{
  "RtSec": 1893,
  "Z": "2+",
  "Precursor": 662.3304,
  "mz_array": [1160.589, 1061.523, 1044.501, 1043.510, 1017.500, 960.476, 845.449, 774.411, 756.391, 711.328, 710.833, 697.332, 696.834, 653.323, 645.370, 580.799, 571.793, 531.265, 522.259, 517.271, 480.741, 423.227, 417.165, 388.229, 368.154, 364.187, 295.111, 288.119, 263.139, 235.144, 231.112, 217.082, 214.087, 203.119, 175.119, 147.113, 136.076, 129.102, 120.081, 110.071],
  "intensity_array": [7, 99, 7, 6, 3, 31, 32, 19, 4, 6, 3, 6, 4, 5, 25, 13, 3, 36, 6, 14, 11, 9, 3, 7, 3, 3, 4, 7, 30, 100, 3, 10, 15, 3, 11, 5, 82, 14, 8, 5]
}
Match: YVTDAEKENVR (99%)
Cleavages seen: 9 of 10
Observed mass: 1322.646 Da
Fragment assignments: 136.08 -> Y immonium | 175.12 -> y1 | 217.08 -> internal-TD | 235.14 -> a2 | 263.14 -> b2 | 288.12 -> internal-TDA | 364.19 -> b3 | 388.23 -> y3 | 417.17 -> internal-TDAE | 423.23 -> y7^2+ | 480.74 -> y8^2+ | 517.27 -> y4 | 522.26 -> y9-H2O^2+ | 531.27 -> y9^2+ | 571.79 -> y10-H2O^2+ | 580.80 -> y10^2+ | 645.37 -> y5 | 653.32 -> parent-H2O^2+ | 774.41 -> y6 | 845.45 -> y7 | 960.48 -> y8 | 1043.51 -> y9-H2O | 1044.50 -> y9-NH3 | 1061.52 -> y9 | 1160.59 -> y10

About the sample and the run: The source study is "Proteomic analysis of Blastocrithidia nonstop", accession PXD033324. Conditions of this sample: organism: Blastocrithidia nonstop; strain: p57; material: cells; extract: tryptic peptides (FASP). Proteolysis was carried out with trypsin. The instrument in this experiment was LTQ Orbitrap Elite; ions were fragmented by HCD.